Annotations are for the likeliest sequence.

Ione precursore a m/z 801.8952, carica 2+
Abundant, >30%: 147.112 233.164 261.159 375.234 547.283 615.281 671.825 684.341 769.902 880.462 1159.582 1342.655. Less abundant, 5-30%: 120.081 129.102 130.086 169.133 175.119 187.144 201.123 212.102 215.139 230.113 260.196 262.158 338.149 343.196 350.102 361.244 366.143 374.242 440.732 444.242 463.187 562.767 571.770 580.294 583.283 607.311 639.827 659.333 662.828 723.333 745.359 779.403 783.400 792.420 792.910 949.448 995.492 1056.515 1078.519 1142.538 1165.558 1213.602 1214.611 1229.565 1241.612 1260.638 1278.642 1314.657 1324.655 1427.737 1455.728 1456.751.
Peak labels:
m/z 175.119: y(1) +R
m/z 375.234: y(3) +IS
m/z 547.283: y(5) +GD
m/z 684.341: y(6) +H
m/z 783.400: y(7) +V
m/z 880.462: y(8) +P
m/z 440.732: y(8)++
m/z 995.492: y(9) +D
m/z 1142.538: y(10) +M(ox)
m/z 571.770: y(10)++
m/z 1229.565: y(11) +S
m/z 615.281: y(11)++
m/z 1342.655: y(12) +L
m/z 671.825: y(12)++
m/z 745.359: y(13)++ +F
m/z 261.159: b(2) +LF
m/z 374.242: b(3) +L
m/z 723.333: b(6) +SM(ox)D
m/z 1056.515: b(9) +PVH
m/z 1078.519: y(10)-CH4SO
m/z 562.767: y(10)-H2O++
m/z 1165.558: y(11)-CH4SO
m/z 583.283: y(11)-CH4SO++
m/z 1278.642: y(12)-CH4SO
m/z 639.827: y(12)-CH4SO++
m/z 662.828: y(12)-H2O++
m/z 233.164: a(2)
m/z 769.902: parent-CH4SO++
m/z 201.123: internal LS
m/z 350.102: internal SM(ox)D
m/z 463.187: internal LSM(ox)D
m/z 120.081: imm(F)
Call: LFLSM(ox)DPVHGDISR
Confidence in the match: very likely, 90%
Lower-ranked matches: none close
PTMs: oxidation on M5
Formula: C70H111N19O22S
Monoisotopic mass: 1601.7872 Da
Explained intensity: 63%
Bond coverage: 11 of 13
From protein: Midasin (MDN1, Q9NU22)
Taxon: Homo sapiens
Measured neutral mass: 1601.776 Da

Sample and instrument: Species: Homo sapiens. Recorded for this sample: method: label-free. Enzymatic digestion was performed using trypsin. How were the ions fragmented? By HCD.